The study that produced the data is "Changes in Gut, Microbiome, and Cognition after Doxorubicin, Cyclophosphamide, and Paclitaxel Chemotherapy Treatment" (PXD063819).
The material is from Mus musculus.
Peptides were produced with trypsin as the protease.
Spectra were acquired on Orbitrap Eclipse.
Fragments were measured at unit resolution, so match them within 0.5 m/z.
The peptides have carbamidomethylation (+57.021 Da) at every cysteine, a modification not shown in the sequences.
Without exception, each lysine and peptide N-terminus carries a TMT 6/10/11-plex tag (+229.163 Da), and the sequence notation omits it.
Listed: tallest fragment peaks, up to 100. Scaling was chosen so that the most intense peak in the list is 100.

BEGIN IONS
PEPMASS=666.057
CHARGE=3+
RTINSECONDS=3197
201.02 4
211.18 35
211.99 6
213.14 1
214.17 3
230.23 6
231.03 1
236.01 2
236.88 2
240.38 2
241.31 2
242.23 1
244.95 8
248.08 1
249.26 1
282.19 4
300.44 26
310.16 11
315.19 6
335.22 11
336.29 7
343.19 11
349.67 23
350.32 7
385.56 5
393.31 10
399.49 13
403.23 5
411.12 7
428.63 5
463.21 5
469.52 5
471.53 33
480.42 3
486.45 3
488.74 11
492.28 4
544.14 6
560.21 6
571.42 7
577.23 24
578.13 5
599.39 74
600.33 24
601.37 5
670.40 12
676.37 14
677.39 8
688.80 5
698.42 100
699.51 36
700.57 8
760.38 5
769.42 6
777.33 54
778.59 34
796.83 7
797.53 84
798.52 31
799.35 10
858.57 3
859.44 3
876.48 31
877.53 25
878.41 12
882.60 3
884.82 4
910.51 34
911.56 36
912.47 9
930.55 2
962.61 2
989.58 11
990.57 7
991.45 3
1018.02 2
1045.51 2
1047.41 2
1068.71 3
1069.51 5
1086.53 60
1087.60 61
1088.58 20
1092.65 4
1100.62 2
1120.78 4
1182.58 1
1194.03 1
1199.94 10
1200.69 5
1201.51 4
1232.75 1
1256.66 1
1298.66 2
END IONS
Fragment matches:
- b3 2+, 300.44
- a1, 315.19
- y2, 335.22
- b1, 343.19
- b4 2+, 349.67
- b5 2+, 399.49
- y3, 463.21
- y4-NH3, 560.21
- a3, 571.42
- y4, 577.23
- y4 isotope, 578.13
- b3, 599.39
- a4, 670.40
- y5, 676.37
- y5 isotope, 677.39
- b4, 698.42
- y6-NH3, 760.38
- y6, 777.33
- b5, 797.53
- b5 isotope, 798.52
- y7, 876.48
- a6, 882.60
- b6, 910.51
- b14 2+, 911.56
- y8 or b7-H2O, 989.58
- y9-NH3, 1069.51
- y9, 1086.53
- b8, 1120.78
- y11, 1298.66
Likeliest peptide: LQQVVLPLVTVNQCR
Confidence in the match: 0.99
Competing matches: nothing close
Mods: only the fixed ones | Explained intensity: 57% | Bond coverage: 12 of 14 | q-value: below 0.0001 | Protein match: Chymopasin (Ctrl, Q9ER05) | Location: 174-188 | Taxon: Mus musculus